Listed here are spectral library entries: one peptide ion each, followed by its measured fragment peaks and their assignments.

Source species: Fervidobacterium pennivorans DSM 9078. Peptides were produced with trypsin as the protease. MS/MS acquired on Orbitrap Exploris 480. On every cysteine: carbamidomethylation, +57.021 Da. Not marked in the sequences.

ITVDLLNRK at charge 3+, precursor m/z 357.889
120.0809 16
128.1067 4
129.1022 25 y1-H2O
130.0860 9 y1-NH3
136.0756 10
142.1226 12
147.1127 18 y1
155.1175 4
173.1283 100 internal TV-CO
183.1128 8 internal TV-H2O
187.1080 5 internal VD-CO
187.1438 20 a2
201.1231 29 internal TV
215.1027 6 internal VD
215.1390 10 b2
226.5524 19
228.1340 11 internal LN
229.1182 4 internal DL
244.0928 4
260.1965 15
289.1609 5
316.1502 14 internal TVD
322.2148 9 y5^2
379.7292 12 y6^2
417.2558 17 y3
429.2676 10 y7^2
429.7620 6
479.7876 8 y8^2
480.2848 11
515.3262 6
530.3391 28 y4
599.3138 8
630.3557 17
643.4236 24 y5
700.3624 25
740.4380 4 y6-H2O
741.4280 6 y6-NH3
756.4401 4
758.4507 85 y6
813.4448 4
Confidence: very strong, 99%